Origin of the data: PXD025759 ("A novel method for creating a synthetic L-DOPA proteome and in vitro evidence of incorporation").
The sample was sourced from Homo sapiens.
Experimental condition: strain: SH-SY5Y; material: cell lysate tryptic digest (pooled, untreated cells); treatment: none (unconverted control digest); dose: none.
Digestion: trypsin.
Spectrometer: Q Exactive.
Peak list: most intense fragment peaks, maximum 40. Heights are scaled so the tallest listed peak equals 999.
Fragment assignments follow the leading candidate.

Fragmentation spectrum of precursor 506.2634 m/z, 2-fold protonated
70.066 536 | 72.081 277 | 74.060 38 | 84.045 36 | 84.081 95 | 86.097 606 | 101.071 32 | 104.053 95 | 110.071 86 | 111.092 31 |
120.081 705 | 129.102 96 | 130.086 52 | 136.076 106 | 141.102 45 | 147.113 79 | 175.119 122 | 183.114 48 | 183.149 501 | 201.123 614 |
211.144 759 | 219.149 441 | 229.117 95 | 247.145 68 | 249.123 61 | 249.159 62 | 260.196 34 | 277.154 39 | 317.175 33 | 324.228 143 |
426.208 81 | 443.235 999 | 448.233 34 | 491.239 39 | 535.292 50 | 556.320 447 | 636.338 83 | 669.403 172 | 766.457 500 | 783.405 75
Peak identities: 147.113: y(1) +K, 260.196: y(2) +I, 535.292: y(4) +C[Propionamide]T, 636.338: y(5) +T, 783.405: y(6) +F, 229.117: b(2) +DL, 129.102: y(1)-H2O, 130.086: y(1)-NH3, 201.123: a(2), 74.060: T immonium, 84.081: K-NH3 immonium, 86.097: L/I immonium, 120.081: F immonium
Sequence: DLFTC[Propionamide]TIK - very strong
PTMs: propionamide on C5; Monoisotopic mass: 1010.5107 Da; Share of listed intensity explained: 31%; Bond coverage: 5 of 7; Taxon: Homo sapiens; Order not shown by the fragments: D1-L2, C5-T6
Likely interfering peptide: FVPLLPGNR, 2+, precursor 506.80. Ions: 175.119: y(1), 247.145: b(2), 443.235: y(4), 556.320: y(5), 669.403: y(6), 766.457: y(7)